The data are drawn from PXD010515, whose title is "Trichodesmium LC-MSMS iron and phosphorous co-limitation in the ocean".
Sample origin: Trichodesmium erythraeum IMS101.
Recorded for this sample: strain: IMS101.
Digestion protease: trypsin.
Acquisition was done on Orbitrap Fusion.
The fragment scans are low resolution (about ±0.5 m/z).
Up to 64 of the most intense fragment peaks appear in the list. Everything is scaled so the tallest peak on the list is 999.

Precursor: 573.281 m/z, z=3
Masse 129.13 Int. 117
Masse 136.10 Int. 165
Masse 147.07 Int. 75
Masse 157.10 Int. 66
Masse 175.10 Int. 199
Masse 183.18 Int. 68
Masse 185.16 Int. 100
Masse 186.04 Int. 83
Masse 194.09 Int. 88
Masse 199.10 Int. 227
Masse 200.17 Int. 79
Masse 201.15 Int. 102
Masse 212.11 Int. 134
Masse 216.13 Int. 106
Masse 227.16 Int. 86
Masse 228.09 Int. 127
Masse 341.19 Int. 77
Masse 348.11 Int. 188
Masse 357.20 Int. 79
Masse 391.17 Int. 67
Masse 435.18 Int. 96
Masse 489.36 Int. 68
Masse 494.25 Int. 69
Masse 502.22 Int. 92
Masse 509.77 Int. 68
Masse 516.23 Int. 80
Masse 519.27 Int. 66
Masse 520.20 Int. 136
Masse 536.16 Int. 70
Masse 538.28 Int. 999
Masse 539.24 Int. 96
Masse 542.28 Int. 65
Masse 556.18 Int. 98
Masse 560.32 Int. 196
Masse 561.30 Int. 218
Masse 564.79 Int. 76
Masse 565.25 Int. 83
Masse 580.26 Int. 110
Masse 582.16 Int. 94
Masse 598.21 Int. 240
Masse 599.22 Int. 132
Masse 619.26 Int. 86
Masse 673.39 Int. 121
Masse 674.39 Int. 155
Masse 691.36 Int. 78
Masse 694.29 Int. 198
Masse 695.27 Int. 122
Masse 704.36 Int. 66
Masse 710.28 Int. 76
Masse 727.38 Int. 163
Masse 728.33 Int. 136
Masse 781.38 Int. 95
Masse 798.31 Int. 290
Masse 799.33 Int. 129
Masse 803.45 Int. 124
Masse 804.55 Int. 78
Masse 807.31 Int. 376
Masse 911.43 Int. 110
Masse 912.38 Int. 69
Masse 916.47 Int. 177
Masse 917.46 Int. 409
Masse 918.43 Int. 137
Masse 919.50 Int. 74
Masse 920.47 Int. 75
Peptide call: KSDYEALLAEYSNSK (99%)
Mods: none
Elemental formula: C75H116N18O28
Explained intensity: 32%
Bond coverage: 8 of 14
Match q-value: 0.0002
Organism: Trichodesmium erythraeum
Measured neutral mass: 1716.821 Da
Order taken from the database: K1-Y4, E5-L7, N13-S14
Peak annotations:
mz,ion
136.10,imm(Y)
147.07,y1
199.10,b2-NH3
216.13,b2 or y2-H2O
348.11,y3
435.18,y4
494.25,b4
580.26,y5-H2O
598.21,y5
694.29,b6 or y12++
710.28,y6-NH3
727.38,y6
798.31,y7
799.33,y7 isotope
807.31,b7
911.43,y8
912.38,y8 isotope
920.47,b8